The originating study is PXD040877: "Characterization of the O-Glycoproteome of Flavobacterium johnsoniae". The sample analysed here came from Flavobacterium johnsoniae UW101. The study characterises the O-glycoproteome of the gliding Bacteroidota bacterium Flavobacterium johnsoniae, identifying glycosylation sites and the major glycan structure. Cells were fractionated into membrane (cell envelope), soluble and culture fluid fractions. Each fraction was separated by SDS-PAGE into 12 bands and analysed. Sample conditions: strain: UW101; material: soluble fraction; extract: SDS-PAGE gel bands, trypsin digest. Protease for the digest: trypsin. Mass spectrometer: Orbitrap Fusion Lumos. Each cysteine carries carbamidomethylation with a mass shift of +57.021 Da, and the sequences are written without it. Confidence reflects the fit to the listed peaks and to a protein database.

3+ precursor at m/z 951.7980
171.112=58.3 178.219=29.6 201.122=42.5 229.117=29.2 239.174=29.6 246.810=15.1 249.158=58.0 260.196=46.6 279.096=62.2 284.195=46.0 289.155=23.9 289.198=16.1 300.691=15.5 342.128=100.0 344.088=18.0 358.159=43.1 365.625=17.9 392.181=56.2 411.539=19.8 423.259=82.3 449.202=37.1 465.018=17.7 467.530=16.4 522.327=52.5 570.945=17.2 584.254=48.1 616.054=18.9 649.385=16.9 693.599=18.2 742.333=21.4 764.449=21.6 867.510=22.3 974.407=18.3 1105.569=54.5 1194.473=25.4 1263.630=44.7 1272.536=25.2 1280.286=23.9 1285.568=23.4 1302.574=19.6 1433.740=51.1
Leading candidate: IGIYDIEFSNMHGIGTPEDLEVYLK (strong)
Chemical formula: C130H197N29O41S
Calculated monoisotopic mass: 2852.3942 Da
Precursor mass error: -7.7 ppm
Share of listed intensity explained: 53%
Peak assignments: internal-PED = 342.128, y3 = 423.259, b2 = 171.112, internal-IYD = 392.181, y9 = 1105.569, y4 = 522.327, y13 = 1433.740, internal-PEDLE = 584.254, y2 = 260.196, b3 = 284.195, y11 = 1263.630, internal-DIE = 358.159, internal-GIYD = 449.202, y6 = 764.449